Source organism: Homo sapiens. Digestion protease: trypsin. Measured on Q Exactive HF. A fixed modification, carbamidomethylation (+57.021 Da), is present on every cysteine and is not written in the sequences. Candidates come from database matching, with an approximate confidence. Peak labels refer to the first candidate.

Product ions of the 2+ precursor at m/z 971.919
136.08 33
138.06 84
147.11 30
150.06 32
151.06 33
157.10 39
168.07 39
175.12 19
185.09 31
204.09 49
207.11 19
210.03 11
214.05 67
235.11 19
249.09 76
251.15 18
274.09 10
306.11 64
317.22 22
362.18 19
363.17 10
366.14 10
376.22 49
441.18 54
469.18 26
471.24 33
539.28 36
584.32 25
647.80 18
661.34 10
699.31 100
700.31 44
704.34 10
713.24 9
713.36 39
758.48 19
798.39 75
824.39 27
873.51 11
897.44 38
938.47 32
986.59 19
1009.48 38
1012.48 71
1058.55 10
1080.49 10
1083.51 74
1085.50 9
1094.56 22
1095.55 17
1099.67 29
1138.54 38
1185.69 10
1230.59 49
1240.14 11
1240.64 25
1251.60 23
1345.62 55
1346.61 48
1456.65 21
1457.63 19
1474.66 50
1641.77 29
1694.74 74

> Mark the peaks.
699.31 y5
249.09 b2
798.39 y6
1694.74 y14
1083.51 y9
1012.48 y8
306.11 b3
1345.62 y11
441.18 a4
1474.66 y12
1230.59 y10
376.22 y3
897.44 y7
539.28 y4
136.08 imm. Y
185.09 b2-CH4SO
147.11 y1
469.18 b4
1456.65 y12-H2O
1457.63 y12-NH3
713.24 b6

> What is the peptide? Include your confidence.
  TM(+15.99)GYQ(+0.98)DFADVVCYTQK: 0.90

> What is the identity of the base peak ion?
m/z 699.31 represents y5, namely the last 5 residues (CYTQK), charge 1+.

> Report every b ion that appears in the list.
b2, b3, b4 and b6.

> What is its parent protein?
Complement factor I (CFI, P05156), residues 203 to 218.